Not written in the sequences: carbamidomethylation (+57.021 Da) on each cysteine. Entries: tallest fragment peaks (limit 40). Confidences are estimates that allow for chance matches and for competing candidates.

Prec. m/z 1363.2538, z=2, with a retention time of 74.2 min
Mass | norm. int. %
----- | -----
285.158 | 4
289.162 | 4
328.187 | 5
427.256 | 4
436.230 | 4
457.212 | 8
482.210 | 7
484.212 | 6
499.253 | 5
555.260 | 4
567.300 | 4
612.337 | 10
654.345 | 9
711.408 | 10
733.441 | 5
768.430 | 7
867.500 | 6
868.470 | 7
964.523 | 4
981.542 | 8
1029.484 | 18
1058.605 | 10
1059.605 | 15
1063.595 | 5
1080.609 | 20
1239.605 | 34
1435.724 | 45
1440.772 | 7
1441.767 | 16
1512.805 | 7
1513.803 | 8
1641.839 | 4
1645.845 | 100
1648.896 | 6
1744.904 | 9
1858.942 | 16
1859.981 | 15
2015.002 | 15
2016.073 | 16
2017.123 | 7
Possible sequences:
  LVDVGQVGVNVPIPVPLPMFSFTGSR (confidence 0.90)
Mods: none
Elemental formula: C126H201N31O34S
Monoisotopic mass: 2724.4673 Da
Precursor neutral mass: 2724.493 Da
Peptide ends: one end was not made by the enzyme
Order not shown by the fragments: L1-D3, G5-Q6, P12-I13, P14-V15, P16-L17, P18-R26
Ions assigned: {"285.158": "VGQ internal", "328.187": "b3+", "427.256": "b4+", "612.337": "b6+", "711.408": "b7+", "768.430": "b8+", "867.500": "b9+", "964.523": "b10-NH3+", "981.542": "b10+", "1029.484": "y9+", "1063.595": "b11-NH3+", "1080.609": "b11+", "1239.605": "y11+", "1435.724": "y13+"}

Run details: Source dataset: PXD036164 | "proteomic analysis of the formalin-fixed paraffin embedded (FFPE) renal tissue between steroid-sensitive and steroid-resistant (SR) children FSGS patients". organism=Homo sapiens. Sample details: material: kidney biopsy, formalin-fixed paraffin-embedded; clinical group: focal segmental glomerulosclerosis (children). Proteins were proteolysed with trypsin. Acquisition: HCD on Q Exactive HF.